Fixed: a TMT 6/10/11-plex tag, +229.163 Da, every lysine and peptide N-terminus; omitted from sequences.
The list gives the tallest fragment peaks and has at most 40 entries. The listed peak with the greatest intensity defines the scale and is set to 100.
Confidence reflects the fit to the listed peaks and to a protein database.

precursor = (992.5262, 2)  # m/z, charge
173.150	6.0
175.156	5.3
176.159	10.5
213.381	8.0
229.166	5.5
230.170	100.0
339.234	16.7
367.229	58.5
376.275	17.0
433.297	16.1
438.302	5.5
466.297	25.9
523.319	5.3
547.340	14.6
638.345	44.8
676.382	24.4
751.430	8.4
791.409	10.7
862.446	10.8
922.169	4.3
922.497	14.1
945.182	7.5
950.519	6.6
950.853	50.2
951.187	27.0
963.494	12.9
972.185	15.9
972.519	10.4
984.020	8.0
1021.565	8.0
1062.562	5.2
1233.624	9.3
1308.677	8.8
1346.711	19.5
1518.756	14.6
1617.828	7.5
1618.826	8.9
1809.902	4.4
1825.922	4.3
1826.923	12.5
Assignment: HVGDLGNVTADENGK
Chance of being right: 99%
Other contenders: none in contention
Modified residues: only the fixed ones | Elemental formula: C78[13C]8H140N22[15N]2O29 | Error: -2.5 ppm | Bonds covered: 13 of 14 | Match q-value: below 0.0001 | Taxon: Equus caballus | Measured neutral mass: 1983.038 Da | Order not shown by the fragments: G6-N7
Ions assigned: 230.170 is tag ion, 339.234 is a1, 367.229 is b1, 376.275 is y1, 433.297 is y2, 438.302 is a2, 466.297 is b2, 523.319 is b3, 547.340 is y3, 638.345 is b4, 676.382 is y4, 751.430 is b5, 791.409 is y5, 862.446 is y6, 922.497 is b7, 963.494 is y7, 984.020 is parent-NH3 2+, 1021.565 is b8, 1062.562 is y8, 1233.624 is y10, 1308.677 is b11, 1346.711 is y11, 1518.756 is y13, 1617.828 is y14, 1618.826 is y14 13C

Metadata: Origin (species): Equus caballus. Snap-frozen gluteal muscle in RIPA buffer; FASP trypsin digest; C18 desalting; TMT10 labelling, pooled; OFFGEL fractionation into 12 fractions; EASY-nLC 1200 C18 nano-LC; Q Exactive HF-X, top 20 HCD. Sample conditions: strain: Warmblood; material: gluteus medius muscle; mixed groups: myofibrillar myopathy and control horses in one TMT10 set; extract: RIPA buffer protein extract, tryptic peptides. The peptides come from proteins digested with trypsin.